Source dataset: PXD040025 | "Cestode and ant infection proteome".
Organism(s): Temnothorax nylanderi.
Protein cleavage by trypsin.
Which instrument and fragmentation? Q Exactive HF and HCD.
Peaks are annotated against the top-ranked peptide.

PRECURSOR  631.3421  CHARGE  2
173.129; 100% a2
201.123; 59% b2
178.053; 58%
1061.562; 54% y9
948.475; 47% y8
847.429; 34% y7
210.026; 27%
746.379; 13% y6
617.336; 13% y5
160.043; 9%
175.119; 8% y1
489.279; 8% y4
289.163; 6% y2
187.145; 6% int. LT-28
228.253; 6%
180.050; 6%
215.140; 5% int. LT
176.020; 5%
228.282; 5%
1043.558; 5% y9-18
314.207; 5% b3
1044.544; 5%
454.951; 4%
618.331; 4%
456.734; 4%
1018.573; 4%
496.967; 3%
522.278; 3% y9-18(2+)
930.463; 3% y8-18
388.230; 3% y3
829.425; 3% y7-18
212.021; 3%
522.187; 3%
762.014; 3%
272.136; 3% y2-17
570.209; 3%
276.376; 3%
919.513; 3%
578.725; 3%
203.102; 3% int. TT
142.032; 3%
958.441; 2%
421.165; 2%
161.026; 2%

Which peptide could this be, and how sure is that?
TVLTTEQTVNR [0.99]

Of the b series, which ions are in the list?
b2 and b3.

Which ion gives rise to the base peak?
m/z 173.129 is a2: the first 2 residues (TV), charge 1+, minus CO.

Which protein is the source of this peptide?
Sepiapterin reductase (LOC112452217, A0A6J1PFC1, Temnothorax curvispinosus), residues 230 to 240 (shared; other genes: 1).